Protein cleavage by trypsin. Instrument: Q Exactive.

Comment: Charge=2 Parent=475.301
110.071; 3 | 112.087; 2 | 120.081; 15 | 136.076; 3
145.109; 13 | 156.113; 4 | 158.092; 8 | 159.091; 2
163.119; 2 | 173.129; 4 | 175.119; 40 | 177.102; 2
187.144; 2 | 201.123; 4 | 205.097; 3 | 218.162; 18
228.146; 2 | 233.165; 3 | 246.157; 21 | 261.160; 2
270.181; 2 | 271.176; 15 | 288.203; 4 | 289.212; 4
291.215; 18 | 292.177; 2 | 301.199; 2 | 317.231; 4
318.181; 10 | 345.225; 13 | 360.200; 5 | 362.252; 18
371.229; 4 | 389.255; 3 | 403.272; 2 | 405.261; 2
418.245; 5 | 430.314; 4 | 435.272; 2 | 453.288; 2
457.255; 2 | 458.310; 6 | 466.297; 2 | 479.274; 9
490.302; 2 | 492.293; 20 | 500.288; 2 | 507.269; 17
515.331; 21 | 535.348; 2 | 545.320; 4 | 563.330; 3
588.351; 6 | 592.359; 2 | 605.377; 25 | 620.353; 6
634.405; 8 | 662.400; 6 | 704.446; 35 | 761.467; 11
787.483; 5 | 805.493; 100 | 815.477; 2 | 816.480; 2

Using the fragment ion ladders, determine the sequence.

The precursor ion (m/z 475.301, charge 2+) has a neutral mass of 948.587 Da.

With water plus a proton (19.018) as the starting point, the y ladder from the C-terminus reads:
y1 175.119: +156.101 = R
y2 288.203: +113.084 = L/I
y3 435.272: +147.069 = F
y4 492.293: +57.021 = G
y5 605.377: +113.084 = L/I
y6 704.446: +99.069 = V
Beyond the last y ion, up to the whole peptide (MH+): 245.15 = T with the terminal +144.10

Here is the b series, read from the N-terminus and starting from a proton (1.007):
b1 246.157: +245.150 = T with the terminal +144.10
b2 345.225: +99.068 = V
b3 458.310: +113.085 = L/I
b4 515.331: +57.021 = G
b5 662.400: +147.069 = F
From the last b ion up to MH+ less water: 269.18 = a gap that fits L/I + R (order open)

Assigned peptide [+144.1021]-TVLGFLR, theoretical mass 948.588 Da. The ladders do not distinguish L from I.

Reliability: very strong
Fragment ions: 175.12 -> y1, 704.45 -> y6, 605.38 -> y5, 515.33 -> b4, 246.16 -> b1, 492.29 -> y4, 218.16 -> a1, 120.08 -> Imm-F, 271.18 -> y2-NH3, 145.11 -> whole tag, 345.23 -> b2, 318.18 -> int(LGF), 158.09 -> y1-NH3, 634.41 -> a5, 662.40 -> b5, 458.31 -> b3, 588.35 -> y5-NH3, 418.25 -> y3-NH3, 317.23 -> a2, 430.31 -> a3, 288.20 -> y2, 233.17 -> int(FL-CO), 205.10 -> int(GF), 261.16 -> int(FL), 112.09 -> Imm-R-NH3, 177.10 -> int(GF-CO), 270.18 -> int(VLG), 466.30 -> precursor-H2O++, 435.27 -> y3